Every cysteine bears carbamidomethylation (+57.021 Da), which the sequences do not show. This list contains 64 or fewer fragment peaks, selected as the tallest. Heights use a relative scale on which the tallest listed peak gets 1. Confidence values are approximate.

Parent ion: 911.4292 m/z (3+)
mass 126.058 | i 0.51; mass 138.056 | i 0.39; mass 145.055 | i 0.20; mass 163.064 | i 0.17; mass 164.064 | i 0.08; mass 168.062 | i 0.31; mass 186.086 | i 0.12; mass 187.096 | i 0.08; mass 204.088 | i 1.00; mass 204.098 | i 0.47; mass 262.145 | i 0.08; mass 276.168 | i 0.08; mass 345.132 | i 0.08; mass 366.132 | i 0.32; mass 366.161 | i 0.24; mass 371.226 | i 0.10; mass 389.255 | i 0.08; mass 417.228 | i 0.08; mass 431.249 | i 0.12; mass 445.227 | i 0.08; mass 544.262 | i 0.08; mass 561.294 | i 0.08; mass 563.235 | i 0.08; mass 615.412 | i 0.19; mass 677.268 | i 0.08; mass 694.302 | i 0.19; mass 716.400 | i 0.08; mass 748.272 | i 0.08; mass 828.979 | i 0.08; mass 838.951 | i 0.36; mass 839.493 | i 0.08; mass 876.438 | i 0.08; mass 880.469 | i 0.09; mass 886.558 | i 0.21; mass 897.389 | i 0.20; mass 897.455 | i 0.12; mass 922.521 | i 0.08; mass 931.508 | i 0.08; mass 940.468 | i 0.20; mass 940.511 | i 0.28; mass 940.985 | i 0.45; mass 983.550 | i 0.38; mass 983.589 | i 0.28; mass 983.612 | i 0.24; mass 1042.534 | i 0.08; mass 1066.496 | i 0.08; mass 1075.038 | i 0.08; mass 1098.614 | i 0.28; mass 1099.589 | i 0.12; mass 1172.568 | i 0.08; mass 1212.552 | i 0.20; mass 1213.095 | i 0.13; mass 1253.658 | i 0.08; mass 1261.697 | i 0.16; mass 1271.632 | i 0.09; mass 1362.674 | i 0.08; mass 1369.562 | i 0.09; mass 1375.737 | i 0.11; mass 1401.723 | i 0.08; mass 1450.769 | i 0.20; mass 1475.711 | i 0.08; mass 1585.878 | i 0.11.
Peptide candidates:
- IN[Glycan:HexNAc2Hex4]STYDPGDVLLITR with an M+1 precursor, 0.90
PTMs: an N-glycan of composition HexNAc2Hex4 on N2; Molecular formula: C114H187N21O55; Calculated mass: 2730.2481 Da; Share of listed intensity explained: 32%; Protein: Peptidase M60 domain-containing protein (X801_06948, A0A1S8WRW9); Neutral mass: 2731.266 Da (M+1 peak); Order not fixed by the main ion series: I1-T4, P7-V10, T14-R15
Peak labels:
- 276.168: y2
- 389.255: y3
- 615.412: y5
- 983.589: y9
- 1098.614: y10
- 1261.697: y11
- 694.302: b6
- 1401.723: b13
- 677.268: b6-NH3
- 1271.632: b12-NH3
- 138.056: ox HexNAc fragment
- 204.088: ox HexNAc
- 838.951: Y0++
- 940.468: Y1++

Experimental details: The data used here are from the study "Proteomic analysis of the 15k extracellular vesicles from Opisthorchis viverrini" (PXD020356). Sample: Opisthorchis viverrini. The sample: material: extracellular vesicles pelleting at 15,000 g (microvesicles); extract: EV cargo (luminal) proteins. The sample was digested using trypsin. These spectra were measured on TripleTOF 6600.